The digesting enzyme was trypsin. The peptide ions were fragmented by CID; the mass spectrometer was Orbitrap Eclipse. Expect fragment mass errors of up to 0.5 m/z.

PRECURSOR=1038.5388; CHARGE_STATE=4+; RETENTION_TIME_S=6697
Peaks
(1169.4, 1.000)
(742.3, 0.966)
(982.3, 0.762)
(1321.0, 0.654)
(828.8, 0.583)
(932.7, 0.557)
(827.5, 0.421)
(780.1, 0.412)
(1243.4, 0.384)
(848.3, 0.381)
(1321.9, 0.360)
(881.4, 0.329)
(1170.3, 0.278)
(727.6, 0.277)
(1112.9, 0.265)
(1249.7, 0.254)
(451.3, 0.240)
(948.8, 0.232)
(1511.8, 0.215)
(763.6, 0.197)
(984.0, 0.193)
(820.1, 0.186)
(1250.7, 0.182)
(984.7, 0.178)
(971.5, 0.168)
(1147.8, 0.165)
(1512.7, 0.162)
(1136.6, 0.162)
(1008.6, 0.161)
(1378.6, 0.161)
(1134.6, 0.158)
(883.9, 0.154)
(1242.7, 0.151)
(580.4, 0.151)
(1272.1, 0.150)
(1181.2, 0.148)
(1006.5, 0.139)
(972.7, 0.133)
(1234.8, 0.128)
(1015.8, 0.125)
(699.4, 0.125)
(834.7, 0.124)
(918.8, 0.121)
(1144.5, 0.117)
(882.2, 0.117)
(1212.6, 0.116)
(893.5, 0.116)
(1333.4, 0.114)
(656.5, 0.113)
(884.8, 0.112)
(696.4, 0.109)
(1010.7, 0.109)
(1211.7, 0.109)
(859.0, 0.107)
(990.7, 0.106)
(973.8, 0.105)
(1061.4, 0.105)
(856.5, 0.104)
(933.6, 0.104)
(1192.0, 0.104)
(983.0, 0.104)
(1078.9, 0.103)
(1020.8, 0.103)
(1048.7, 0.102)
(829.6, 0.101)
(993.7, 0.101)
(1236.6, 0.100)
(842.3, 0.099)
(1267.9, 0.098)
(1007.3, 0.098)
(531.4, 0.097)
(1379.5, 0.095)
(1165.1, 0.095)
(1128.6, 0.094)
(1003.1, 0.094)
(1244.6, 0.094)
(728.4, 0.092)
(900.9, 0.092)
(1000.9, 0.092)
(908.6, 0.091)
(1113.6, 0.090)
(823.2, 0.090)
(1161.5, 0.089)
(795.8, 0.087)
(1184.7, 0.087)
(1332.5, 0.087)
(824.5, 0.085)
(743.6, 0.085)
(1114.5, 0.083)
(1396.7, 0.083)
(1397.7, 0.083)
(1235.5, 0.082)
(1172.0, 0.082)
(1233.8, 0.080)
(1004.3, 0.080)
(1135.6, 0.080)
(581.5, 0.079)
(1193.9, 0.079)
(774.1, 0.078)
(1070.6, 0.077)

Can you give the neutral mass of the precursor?
It comes to 4150.126 Da, via (m/z − 1.00728) × 4.

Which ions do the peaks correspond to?
- 451.3: y(1)
- 580.4: y(2)
- 727.6: y(3)
- 728.4: y(3) M+1
- 763.6: b(9)^2
- 820.1: b(10)^2
- 856.5: y(4)
- 948.8: b(12)^2
- 971.5: y(5)
- 972.7: y(5) M+1
- 1112.9: b(15)^2
- 1128.6: y(16)^2
- 1134.6: y(6)
- 1135.6: y(6) M+1
- 1169.4: b(16)^2
- 1242.7: b(17)^2
- 1249.7: y(7)
- 1250.7: y(7) M+1
- 1321.0: b(19)^2
- 1396.7: y(8)
- 1397.7: y(8) M+1
- 1511.8: y(9)
- 1512.7: y(9) M+1

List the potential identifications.
1) [TMTpro]-K[TMTpro]LPGYTDAALQEAQEIFGVDFDYDEFEK[TMTpro], high

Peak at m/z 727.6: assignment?
mz=727.6; ion=y(3); description=the last 3 residues (FEK), charge 1+

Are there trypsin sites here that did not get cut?
Missed cleavage count: 1; located after K1.

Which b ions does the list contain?
b9, b10, b12, b15, b16, b17 and b19.